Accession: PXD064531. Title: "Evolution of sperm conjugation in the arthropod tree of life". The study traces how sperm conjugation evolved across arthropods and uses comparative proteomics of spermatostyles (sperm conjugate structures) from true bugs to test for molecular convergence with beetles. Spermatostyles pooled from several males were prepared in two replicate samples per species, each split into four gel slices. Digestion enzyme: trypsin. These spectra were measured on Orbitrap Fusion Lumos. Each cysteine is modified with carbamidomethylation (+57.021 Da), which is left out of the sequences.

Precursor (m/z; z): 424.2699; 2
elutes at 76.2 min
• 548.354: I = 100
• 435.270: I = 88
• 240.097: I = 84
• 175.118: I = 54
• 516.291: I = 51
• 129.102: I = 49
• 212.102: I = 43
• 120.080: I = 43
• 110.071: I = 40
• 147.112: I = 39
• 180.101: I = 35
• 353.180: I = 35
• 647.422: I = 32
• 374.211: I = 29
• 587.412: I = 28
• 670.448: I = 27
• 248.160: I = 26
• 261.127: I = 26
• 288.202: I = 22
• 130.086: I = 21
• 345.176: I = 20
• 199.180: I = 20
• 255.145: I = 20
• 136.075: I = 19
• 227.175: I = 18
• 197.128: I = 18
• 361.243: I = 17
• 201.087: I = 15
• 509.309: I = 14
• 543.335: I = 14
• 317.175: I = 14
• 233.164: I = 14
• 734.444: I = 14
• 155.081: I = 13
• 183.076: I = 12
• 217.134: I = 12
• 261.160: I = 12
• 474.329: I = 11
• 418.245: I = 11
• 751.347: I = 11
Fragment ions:
- 147.11: y1 +K
- 248.16: y2 +T
- 361.24: y3 +L
- 474.33: y4 +L
- 587.41: y5 +L
- 734.44: y6 +M[Oxidation]
- 261.13: b2 +IM[Oxidation]
- 374.21: b3 +L
- 129.10: y1-H2O
- 130.09: y1-NH3
- 670.45: y6-CH4SO
- 197.13: b2-CH4SO
Best candidate: IM[Oxidation]LLLTK
Confidence: 0.99
Monoisotopic mass: 846.5249 Da; Bond coverage: 6 of 6; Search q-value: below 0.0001; Residues the ladder does not order: none